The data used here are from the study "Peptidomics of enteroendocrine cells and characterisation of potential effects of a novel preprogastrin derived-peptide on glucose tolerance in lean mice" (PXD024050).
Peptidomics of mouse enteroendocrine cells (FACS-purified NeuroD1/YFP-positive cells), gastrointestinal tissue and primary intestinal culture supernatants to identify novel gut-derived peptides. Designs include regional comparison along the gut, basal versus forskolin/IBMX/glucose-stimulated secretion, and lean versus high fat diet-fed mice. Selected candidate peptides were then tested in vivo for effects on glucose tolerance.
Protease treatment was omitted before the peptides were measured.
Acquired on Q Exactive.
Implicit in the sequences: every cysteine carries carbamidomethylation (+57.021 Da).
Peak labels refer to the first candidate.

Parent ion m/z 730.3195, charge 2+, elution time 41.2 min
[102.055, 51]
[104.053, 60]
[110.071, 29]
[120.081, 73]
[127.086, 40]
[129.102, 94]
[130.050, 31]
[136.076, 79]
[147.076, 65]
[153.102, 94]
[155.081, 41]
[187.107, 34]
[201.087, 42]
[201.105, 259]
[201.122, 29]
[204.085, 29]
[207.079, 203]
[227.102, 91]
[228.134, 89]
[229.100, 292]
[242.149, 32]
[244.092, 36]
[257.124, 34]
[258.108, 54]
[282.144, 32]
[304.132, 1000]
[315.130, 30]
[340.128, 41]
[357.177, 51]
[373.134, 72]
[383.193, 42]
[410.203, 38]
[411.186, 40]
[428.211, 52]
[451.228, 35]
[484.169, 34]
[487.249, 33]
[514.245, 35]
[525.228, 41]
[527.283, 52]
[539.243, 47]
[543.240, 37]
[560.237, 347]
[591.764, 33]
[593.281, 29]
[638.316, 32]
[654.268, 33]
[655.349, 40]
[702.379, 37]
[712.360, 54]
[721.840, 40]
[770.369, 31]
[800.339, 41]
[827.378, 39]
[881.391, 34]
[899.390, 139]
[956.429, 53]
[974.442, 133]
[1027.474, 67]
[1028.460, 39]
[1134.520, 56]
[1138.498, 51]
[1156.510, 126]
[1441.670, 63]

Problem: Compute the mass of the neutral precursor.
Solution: Multiplying (m/z − 1.00728) by 2 gives a neutral mass of 1458.624 Da.

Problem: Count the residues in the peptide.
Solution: Residue count: 14.

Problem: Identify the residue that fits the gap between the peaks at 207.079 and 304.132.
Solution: The gap comes to 97.053. The residue that fits is proline (P), residue mass 97.053.

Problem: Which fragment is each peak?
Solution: y2 +MG 207.08; y3 +P 304.13; b2 +VQ 228.13; b3 +E 357.18; b5 +GL 527.28; b6 +Q 655.35; b7 +D 770.37; b9 +EG 956.43; b10 +A 1027.47; b11 +E 1156.51; b6-NH3 638.32; b8-H2O 881.39; b11-H2O 1138.50; internal-EGA 258.11; internal-QEG 315.13; internal-QDE 373.13; internal-QEGL 428.21; E immonium 102.06; M immonium 104.05

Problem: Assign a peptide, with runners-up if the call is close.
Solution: {"VQEGLQDEGAEPMG": "99%"}